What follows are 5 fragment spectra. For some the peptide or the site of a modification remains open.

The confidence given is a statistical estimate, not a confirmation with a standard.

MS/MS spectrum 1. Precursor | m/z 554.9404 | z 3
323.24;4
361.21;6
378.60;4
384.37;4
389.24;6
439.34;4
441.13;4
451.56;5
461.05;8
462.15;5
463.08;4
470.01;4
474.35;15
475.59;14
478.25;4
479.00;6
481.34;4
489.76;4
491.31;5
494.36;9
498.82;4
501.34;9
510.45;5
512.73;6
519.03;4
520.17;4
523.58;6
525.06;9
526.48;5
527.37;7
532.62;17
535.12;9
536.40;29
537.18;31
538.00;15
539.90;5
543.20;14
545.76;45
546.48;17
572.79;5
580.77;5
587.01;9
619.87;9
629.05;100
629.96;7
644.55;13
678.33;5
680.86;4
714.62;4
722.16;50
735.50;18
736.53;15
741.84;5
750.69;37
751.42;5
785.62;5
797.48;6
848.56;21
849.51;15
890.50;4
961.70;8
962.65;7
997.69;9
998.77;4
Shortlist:
1. YGSVPHC[Propionamide]GFGLGLER: likely, 70%
Interpreted peaks:
389.24 b4-H2O
474.35 y4
510.45 b9++
619.87 y11-H2O++
629.05 y11++
644.55 y6
722.16 y13++
750.69 y14++
848.56 y8

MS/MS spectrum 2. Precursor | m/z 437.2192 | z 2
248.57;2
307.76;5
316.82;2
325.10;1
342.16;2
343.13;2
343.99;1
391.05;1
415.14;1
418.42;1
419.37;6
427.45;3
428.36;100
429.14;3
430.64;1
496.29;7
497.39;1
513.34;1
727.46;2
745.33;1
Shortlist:
1. QDVEAAIQ: toss-up, 45%
Interpreted peaks:
343.13 b3
428.36 prec-H2O++

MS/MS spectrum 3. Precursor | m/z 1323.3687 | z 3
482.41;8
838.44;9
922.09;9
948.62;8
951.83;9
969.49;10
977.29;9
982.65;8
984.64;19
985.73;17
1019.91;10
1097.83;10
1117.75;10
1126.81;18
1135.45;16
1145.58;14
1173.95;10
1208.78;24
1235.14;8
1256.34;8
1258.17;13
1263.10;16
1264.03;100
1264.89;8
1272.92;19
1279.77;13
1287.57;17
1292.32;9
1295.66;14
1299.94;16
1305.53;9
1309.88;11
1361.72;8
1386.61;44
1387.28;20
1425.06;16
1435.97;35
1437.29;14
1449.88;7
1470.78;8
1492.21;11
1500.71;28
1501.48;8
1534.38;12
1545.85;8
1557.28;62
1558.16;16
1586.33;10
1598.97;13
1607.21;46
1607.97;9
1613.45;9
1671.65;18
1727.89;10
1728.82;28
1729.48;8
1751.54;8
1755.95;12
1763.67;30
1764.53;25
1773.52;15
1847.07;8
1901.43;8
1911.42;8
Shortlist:
1. GGVDLANEVLEVIDQPN[Deamidated]SFKPLYELELPLEQKIEK: likely, 65%
2. GGVDLANEVLEVIDQPNSFKPLYELELPLEQ[Deamidated]KIEK: long shot, 20%
Positional isomers that this scan does not fully resolve.
Organism: Staphylococcus aureus
Interpreted peaks, assuming the first:
838.44 b9-NH3
984.64 y8
1097.83 y9
1208.78 y20++ or y10-H2O
1272.92 y21++
1309.88 b13
1386.61 y23++
1435.97 b26++ or y24++
1500.71 y25++
1557.28 y26++
1607.21 y27++
1671.65 y28++
1728.82 y29++
1763.67 y30++
1847.07 b33++
1911.42 b34++

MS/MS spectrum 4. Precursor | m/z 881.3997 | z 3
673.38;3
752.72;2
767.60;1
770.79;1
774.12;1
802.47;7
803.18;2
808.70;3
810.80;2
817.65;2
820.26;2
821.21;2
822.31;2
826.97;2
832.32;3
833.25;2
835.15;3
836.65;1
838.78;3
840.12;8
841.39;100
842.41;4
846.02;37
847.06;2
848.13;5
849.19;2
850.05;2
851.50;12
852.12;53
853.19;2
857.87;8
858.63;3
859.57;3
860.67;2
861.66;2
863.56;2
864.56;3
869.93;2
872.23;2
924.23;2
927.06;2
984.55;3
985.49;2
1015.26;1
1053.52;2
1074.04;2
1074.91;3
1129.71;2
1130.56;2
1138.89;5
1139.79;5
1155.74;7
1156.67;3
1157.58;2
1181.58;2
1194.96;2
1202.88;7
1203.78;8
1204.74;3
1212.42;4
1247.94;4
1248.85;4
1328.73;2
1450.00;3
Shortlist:
1. QC[Carbamidomethyl]YC[Carbamidomethyl]GC[Carbamidomethyl]VFAAM[Oxidation]QQGIDFKTVNK via the M+1 peak: long shot, 35%
Interpreted peaks:
851.50 y7
857.87 y15++

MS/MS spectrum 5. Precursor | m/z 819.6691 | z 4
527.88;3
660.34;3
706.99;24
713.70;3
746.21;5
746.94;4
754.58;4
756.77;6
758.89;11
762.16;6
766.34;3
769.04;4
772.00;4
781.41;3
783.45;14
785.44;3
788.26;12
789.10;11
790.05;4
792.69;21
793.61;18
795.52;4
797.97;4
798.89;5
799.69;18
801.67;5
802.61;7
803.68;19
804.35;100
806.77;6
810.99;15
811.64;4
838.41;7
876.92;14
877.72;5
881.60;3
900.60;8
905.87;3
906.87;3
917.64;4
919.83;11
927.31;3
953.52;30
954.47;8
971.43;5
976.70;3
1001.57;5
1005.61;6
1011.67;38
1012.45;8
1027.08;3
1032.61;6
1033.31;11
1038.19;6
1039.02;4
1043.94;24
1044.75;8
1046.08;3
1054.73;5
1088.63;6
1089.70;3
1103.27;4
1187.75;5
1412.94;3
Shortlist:
1. M[Oxidation]PC[Propionamide]TEDYLSLILNRLC[Carbamidomethyl]VLHEKTPVSEK: toss-up, 60%
2. MP[Oxidation]C[Propionamide]TEDYLSLILNRLC[Carbamidomethyl]VLHEKTPVSEK: long shot, 5%
Positional isomers that this scan does not fully resolve.
Interpreted peaks, assuming the first:
660.34 y6
788.26 y7
876.92 y22+++
917.64 y8
919.83 y23+++
927.31 b7
1011.67 y25+++
1043.94 b26+++ or y26+++

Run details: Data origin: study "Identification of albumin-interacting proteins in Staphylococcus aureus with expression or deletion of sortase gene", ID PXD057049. Species sampled: Staphylococcus aureus. Experimental condition: genotype: wild type; treatment: albumin bait; extract: albumin pull-down. enzyme=trypsin. Setup: LTQ Orbitrap Elite, CID. Fragment m/z values are accurate only to about 0.5.